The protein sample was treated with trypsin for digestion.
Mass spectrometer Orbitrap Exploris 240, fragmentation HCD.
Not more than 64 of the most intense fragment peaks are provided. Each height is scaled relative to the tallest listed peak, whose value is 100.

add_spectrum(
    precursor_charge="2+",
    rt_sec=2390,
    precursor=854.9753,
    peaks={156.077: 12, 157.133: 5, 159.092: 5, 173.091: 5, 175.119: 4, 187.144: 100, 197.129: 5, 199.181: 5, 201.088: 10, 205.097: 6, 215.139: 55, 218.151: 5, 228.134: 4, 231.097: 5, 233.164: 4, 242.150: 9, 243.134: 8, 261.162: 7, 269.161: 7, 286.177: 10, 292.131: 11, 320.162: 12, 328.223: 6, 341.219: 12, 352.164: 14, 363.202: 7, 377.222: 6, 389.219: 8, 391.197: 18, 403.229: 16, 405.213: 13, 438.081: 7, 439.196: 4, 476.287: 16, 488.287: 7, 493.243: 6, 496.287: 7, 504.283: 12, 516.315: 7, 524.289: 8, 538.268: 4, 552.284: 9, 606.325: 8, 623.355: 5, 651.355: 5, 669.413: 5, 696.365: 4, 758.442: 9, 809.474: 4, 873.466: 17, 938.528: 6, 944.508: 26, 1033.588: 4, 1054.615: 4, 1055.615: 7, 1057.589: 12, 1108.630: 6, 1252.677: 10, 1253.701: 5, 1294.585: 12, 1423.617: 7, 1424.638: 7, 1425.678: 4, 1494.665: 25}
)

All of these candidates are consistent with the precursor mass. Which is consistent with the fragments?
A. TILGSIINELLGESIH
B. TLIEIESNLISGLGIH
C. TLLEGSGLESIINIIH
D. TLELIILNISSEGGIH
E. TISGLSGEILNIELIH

Candidate C: TLLEGSGLESIINIIH. Ion types: b and y; matched: 5 for A, 7 for B, 9 for C, 4 for D and 3 for E.

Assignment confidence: almost certain
Fragment matches: y(1)+ = 156.077; y(2)+ = 269.161; y(4)+ = 496.287; y(7)+ = 809.474; y(8)+ = 938.528; y(10)+ = 1108.630; y(12)+ = 1252.677; b(2)+ = 215.139; b(3)+ = 328.223; y(9)-H2O+ = 1033.588; b(2)-H2O+ = 197.129; a(2)+ = 187.144; int(IIN) = 341.219